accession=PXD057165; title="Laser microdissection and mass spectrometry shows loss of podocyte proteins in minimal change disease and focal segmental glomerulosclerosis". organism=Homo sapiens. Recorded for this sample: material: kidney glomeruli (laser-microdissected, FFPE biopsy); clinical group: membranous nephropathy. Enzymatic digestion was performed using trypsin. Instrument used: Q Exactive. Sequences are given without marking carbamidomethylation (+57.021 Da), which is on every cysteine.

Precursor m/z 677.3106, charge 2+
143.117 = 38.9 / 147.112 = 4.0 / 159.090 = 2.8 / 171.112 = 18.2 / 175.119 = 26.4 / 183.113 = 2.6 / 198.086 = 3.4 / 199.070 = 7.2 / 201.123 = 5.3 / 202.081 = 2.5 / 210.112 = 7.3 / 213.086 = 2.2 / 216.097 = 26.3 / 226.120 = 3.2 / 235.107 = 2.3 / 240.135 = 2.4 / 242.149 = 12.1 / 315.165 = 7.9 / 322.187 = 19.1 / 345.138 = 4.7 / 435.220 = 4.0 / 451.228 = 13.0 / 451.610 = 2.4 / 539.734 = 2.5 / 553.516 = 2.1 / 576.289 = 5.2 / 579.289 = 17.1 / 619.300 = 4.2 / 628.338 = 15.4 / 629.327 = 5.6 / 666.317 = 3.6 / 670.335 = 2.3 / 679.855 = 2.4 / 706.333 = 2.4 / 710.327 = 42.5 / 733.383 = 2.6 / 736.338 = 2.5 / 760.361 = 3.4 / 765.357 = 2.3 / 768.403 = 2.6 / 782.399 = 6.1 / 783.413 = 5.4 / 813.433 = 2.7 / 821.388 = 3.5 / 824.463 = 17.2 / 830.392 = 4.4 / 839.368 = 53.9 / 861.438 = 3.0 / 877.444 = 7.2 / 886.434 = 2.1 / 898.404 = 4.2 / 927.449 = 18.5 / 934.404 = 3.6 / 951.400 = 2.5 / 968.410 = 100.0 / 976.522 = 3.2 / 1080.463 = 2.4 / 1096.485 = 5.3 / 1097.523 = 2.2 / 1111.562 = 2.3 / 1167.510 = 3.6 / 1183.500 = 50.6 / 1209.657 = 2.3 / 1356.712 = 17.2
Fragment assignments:
- 175.119: y1+ +R
- 322.187: y2+ +F
- 451.228: y3+ +E
- 579.289: y4+ +Q
- 710.327: y5+ +M
- 839.368: y6+ +Q[Deamidated]
- 968.410: y7+ +E
- 1096.485: y8+ +Q
- 1183.500: y9+ +S
- 171.112: b2+ +GI
- 539.734: y8-H2O++
- 240.135: b3-H2O+
- 143.117: a2+
- 183.113: int(IS-H2O)
- 198.086: int(SQ-H2O)
- 201.123: int(IS)
- 216.097: int(SQ)
- 345.138: int(SQE)
Proposed peptide: GISQEQ[Deamidated]MQEFR
Assignment confidence: 99%
Monoisotopic mass: 1352.6031 Da
Cleavages seen: 9 of 10
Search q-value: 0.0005
Protein's organism: Homo sapiens
Order not fixed by the main ion series: G1-I2